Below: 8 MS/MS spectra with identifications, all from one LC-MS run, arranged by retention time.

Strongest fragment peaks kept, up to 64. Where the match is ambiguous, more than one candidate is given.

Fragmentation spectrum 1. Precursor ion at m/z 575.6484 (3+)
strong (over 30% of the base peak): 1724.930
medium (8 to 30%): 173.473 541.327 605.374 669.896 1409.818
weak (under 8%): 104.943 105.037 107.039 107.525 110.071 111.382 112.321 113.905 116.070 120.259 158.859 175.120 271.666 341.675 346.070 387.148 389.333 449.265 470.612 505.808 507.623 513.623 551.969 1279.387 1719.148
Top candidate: ADEAEKALGPLLARDR (confidence 0.90)
Taxon: Homo sapiens; Precursor neutral mass: 1723.923 Da; Order taken from the database: G9-D15
Identified fragments: 175.120 is y1, 387.148 is b4, 449.265 is y8++, 470.612 is y13+++, 505.808 is y9++, 513.623 is y14+++, 541.327 is y10++, 551.969 is y15+++, 605.374 is y11++, 669.896 is y12++, 1409.818 is y13, 1724.930 is prec

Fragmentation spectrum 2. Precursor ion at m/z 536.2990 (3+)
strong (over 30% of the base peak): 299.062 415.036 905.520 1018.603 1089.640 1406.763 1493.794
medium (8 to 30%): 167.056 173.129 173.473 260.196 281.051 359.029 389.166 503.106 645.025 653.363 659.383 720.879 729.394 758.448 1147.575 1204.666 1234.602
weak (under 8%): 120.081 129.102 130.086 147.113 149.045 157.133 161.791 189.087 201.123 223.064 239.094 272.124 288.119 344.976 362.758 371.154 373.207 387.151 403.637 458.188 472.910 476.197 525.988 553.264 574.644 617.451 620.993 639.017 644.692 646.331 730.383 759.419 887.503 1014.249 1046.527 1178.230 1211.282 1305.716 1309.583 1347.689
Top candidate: ISTTDAIFVQRDLK (confidence 0.99)
Taxon: Homo sapiens; Precursor neutral mass: 1605.875 Da; Order taken from the database: Q10-D12
Identified fragments: 120.081 is Imm-F, 129.102 is y1-H2O, 130.086 is y1-NH3, 147.113 is y1, 173.129 is a2, 189.087 is int(ST), 201.123 is b2, 260.196 is y2, 288.119 is int(TDA), 389.166 is int(TTDA), 653.363 is y11++, 659.383 is y5, 758.448 is y6, 887.503 is y7-H2O, 905.520 is y7, 1018.603 is y8, 1089.640 is y9, 1204.666 is y10, 1305.716 is y11, 1347.689 is b12, 1406.763 is y12, 1493.794 is y13

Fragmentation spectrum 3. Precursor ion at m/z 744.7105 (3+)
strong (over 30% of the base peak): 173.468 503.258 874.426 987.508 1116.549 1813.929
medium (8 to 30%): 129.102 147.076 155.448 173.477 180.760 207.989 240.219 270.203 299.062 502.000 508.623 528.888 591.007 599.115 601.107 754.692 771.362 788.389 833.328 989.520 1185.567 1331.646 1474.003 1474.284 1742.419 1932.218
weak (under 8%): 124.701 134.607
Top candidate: QKSQSTQISQELEELRAEQ (confidence 0.90)
Taxon: Homo sapiens; Precursor neutral mass: 2231.110 Da; Order taken from the database: Q1-Q7, S9-E11, E13-L15, R16-E18
Identified fragments: 147.076 is y1, 503.258 is y4, 771.362 is b7-NH3, 788.389 is b7, 874.426 is y7, 987.508 is y8, 1331.646 is y11

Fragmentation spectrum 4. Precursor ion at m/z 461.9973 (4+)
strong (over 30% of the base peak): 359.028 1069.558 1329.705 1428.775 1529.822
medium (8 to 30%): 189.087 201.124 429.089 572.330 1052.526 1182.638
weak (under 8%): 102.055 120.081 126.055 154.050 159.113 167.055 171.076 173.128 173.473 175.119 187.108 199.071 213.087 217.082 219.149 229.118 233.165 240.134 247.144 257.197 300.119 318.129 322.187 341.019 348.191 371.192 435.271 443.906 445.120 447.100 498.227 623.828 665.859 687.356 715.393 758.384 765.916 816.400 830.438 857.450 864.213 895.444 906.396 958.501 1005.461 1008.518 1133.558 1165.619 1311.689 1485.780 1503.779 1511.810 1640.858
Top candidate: VSETVFLPREDHLFR (confidence 0.99)
Taxon: Homo sapiens; Precursor neutral mass: 1843.960 Da; Order taken from the database: V1-S2, P8-R9
Identified fragments: 102.055 is Imm-E, 120.081 is Imm-F, 159.113 is a2, 173.128 is int(TV-CO), 175.119 is y1, 187.108 is b2, 189.087 is int(SE-CO), 199.071 is int(SE-H2O), 201.124 is int(TV), 217.082 is int(SE), 219.149 is int(VF-CO), 247.144 is int(VF), 300.119 is int(SET-H2O), 318.129 is int(SET), 322.187 is y2, 348.191 is int(TVF), 435.271 is y3, 443.906 is y10+++, 498.227 is int(PRED), 572.330 is y4, 687.356 is y5, 816.400 is y6, 1052.526 is y8-NH3, 1069.558 is y8, 1165.619 is y9-NH3, 1182.638 is y9, 1311.689 is y10-H2O, 1329.705 is y10, 1428.775 is y11, 1511.810 is y12-H2O, 1529.822 is y12, 1640.858 is y13-H2O

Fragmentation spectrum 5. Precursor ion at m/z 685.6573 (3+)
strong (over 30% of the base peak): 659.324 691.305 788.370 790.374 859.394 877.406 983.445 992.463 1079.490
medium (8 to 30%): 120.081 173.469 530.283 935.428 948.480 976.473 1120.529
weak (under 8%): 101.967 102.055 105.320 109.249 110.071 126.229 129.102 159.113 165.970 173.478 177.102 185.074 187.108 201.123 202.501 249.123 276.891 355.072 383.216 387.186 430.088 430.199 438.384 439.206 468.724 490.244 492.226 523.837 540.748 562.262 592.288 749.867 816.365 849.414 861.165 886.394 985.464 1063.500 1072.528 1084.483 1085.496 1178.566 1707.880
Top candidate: [Acetyl]-ARYEEVSVSGFEEFHRA (confidence 0.99)
Taxon: Homo sapiens; Precursor neutral mass: 2053.950 Da; Order taken from the database: A1-E4, H15-A17
Identified fragments: 102.055 is Imm-E, 110.071 is Imm-H, 120.081 is Imm-F, 159.113 is int(VS-CO), 187.108 is int(VS), 383.216 is y3, 430.199 is b7-H2O++, 439.206 is b7++, 530.283 is y4, 562.262 is b4, 659.324 is y5, 691.305 is b5, 788.370 is y6, 790.374 is b6, 849.414 is a7, 859.394 is b7-H2O, 877.406 is b7, 935.428 is y7, 948.480 is a8, 976.473 is b8, 992.463 is y8, 1063.500 is b9, 1079.490 is y9, 1120.529 is b10, 1178.566 is y10

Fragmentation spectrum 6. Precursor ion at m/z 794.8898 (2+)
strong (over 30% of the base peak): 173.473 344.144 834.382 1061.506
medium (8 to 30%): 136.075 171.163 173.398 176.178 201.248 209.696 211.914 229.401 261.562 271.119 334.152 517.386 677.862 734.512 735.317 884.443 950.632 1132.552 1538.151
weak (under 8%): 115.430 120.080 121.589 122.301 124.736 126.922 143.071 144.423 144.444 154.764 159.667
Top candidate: IDDLANLVENTDEK (confidence 0.90)
Taxon: Homo sapiens; Precursor neutral mass: 1587.765 Da; Order taken from the database: I1-D3, N6-L7, E9-K14
Identified fragments: 344.144 is b3, 735.317 is y6, 834.382 is y7, 1061.506 is y9, 1132.552 is y10

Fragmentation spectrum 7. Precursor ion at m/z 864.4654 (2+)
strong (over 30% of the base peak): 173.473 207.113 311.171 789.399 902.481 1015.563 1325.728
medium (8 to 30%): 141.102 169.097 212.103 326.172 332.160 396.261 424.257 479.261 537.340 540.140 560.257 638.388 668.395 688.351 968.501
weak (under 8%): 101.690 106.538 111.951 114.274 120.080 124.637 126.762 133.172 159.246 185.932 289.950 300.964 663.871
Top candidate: SFPAPNVILTKPEVSE (confidence 0.90)
Taxon: Homo sapiens; Precursor neutral mass: 1726.916 Da; Order taken from the database: S1-P3, P5-V7, P12-E16
Identified fragments: 120.080 is Imm-F, 141.102 is int(PA-CO), 169.097 is int(PA), 207.113 is a2, 212.103 is int(PN), 311.171 is int(PNV), 326.172 is int(PEV), 332.160 is b3, 424.257 is int(PNVI), 479.261 is int(PAPNV), 537.340 is int(PNVIL), 560.257 is y5, 638.388 is int(PNVILT), 688.351 is y6, 789.399 is y7, 902.481 is y8, 1015.563 is y9, 1325.728 is y12

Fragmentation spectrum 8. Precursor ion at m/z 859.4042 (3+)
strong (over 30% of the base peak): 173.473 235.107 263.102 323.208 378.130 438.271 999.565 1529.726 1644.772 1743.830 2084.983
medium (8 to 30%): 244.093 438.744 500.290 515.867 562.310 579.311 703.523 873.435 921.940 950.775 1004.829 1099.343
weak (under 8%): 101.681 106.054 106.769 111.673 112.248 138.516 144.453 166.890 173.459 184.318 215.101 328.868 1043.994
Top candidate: DFDLGDAVVDGENDDPRPPNPPKP (confidence 0.90)
Taxon: Homo sapiens; Precursor neutral mass: 2575.191 Da; Order taken from the database: D1-F2, L4-A7, G11-D15, P16-N20, P21-P24
Identified fragments: 215.101 is int(VD), 235.107 is a2, 244.093 is int(EN), 263.102 is b2, 323.208 is y3-H2O, 378.130 is b3, 438.271 is y4, 500.290 is y9++, 562.310 is int(PRPPN), 921.940 is y17++, 999.565 is y9, 1529.726 is y14, 1644.772 is y15, 1743.830 is y16

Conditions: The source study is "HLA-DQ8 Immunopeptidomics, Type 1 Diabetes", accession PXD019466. The sample was sourced from Homo sapiens. Experimental condition: material: B lymphoblastoid cells (EBV-transformed), HLA-DQ8 immunopurified peptides; extract: anti-HLA-DQ immunoaffinity, acid elution. The samples were not digested with a protease. Analysis was carried out on Orbitrap Fusion.